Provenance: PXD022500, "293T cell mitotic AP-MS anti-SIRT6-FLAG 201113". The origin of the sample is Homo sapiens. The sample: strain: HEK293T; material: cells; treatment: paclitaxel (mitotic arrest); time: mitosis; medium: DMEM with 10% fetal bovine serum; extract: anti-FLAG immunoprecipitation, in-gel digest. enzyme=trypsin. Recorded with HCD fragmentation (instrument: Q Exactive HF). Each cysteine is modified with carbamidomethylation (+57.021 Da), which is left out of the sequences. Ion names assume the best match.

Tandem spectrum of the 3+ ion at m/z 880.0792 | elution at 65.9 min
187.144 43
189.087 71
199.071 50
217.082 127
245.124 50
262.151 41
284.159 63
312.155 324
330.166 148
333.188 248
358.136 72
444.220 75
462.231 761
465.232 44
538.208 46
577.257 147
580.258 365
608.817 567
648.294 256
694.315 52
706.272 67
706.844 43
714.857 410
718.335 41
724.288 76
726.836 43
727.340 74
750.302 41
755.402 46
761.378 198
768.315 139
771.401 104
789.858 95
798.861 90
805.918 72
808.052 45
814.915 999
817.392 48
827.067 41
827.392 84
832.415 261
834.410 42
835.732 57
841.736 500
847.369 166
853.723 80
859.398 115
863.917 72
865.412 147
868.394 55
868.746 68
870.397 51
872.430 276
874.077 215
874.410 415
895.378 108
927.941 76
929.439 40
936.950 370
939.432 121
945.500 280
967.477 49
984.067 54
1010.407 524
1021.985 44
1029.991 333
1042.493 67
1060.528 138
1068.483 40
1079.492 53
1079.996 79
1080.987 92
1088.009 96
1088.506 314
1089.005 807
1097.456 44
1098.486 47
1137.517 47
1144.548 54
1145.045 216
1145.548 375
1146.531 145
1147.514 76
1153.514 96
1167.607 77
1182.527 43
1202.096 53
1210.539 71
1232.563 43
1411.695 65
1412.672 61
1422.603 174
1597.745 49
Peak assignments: y2 +SR = 262.15, y3 +A = 333.19, y4 +E = 462.23, y5 +D = 577.26, y6 +A = 648.29, y7 +L = 761.38, y8 +A = 832.42, y9 +L = 945.50, y10 +D = 1060.53, y11(2+) +R = 608.82, y13(2+) +PD = 714.86, y14(2+) +L = 771.40, y15(2+) +S = 814.92, y16(2+) +D = 872.43, y17(2+) +E = 936.95, y18(2+) +W = 1029.99, y19(2+) +D[Cation:Na] = 1098.49, y21(3+) +IL = 808.05, y22(3+) +T = 841.74, b2 +DT = 217.08, b3 +I = 330.17, b5 +LD[Cation:Na] = 580.26, b7 +WE = 895.38, b8 +D = 1010.41, b12 = 1422.60, b13(2+) +R = 789.86, b14(2+) +D = 847.37, b16(2+) +LA = 939.43, b19(2+) +LAD = 1089.01, b22(2+) +EAS = 1232.56, y2-NH3 = 245.12, y4-H2O = 444.22, y16-NH3(2+) = 863.92, y17-H2O(2+) = 927.94, y20-NH3(2+) = 1146.53, b2-H2O = 199.07, b3-H2O = 312.16, b19-H2O(2+) = 1080.00, a2 = 189.09, prec-H2O(3+) = 874.08, prec-NH3(3+) = 874.41, TILD[Cation:Na] internal = 465.23
Putative IDs:
1) DTILDWEDSLPDRDLALADEASR plus a sodium ion in place of a proton (+21.982 Da), site not determined	fairly confident
From protein: NAD-dependent protein deacylase sirtuin-6 (SIRT6, Q8N6T7)
Species: Homo sapiens
Measured neutral mass: 2637.216 Da